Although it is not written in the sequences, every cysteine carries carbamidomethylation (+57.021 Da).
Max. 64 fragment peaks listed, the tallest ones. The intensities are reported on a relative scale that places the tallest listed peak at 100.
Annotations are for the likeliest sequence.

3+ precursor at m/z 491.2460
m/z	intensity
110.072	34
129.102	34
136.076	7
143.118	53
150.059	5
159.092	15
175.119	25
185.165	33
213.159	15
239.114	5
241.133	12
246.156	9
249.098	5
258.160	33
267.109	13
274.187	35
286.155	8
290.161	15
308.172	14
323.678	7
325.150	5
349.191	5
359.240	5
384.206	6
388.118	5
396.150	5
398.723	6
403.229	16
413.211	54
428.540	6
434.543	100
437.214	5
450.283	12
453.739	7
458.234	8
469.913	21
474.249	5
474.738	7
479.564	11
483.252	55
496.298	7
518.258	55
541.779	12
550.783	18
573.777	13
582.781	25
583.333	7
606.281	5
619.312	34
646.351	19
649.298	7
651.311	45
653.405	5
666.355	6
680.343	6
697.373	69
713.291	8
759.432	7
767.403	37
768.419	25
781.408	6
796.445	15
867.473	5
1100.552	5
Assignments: y1+ +R = 175.119 | y2+ +V = 274.187 | y3+ +E = 403.229 | y4+ +D = 518.258 | y5+ +K = 646.351 | y5++ = 323.678 | y6+ +L = 759.432 | y7++ +M(+15.99) = 453.739 | y9++ +EE = 582.781 | y10++ +H = 651.311 | y10+++ = 434.543 | b3+ +GIH = 308.172 | b4+ +E = 437.214 | b6+ +EM(+15.99) = 713.291 | y9-CH4SO+ = 1100.552 | y9-CH4SO++ = 550.783 | y9-H2O++ = 573.777 | y10-CH4SO++ = 619.312 | b3-H2O+ = 290.161 | b6-CH4SO+ = 649.298 | a2+ = 143.118 | precursor-CH4SO+++ = 469.913 | internal-HEE = 396.150 | imm(H) = 110.072
Putative peptide: GIHEEM(+15.99)LKDEVR
Reliability: almost certain, 99%
Also possible: nothing close
PTMs: oxidation on M6
Formula: C61H102N18O22S
Precursor mass error: +1.7 ppm
Share of listed intensity explained: 49%
Cleavages seen: 10 of 11
Precursor neutral mass: 1470.716 Da
Residues whose order the peaks leave open: G1-I2

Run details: The sample under study is from Homo sapiens. Fragmentation by HCD.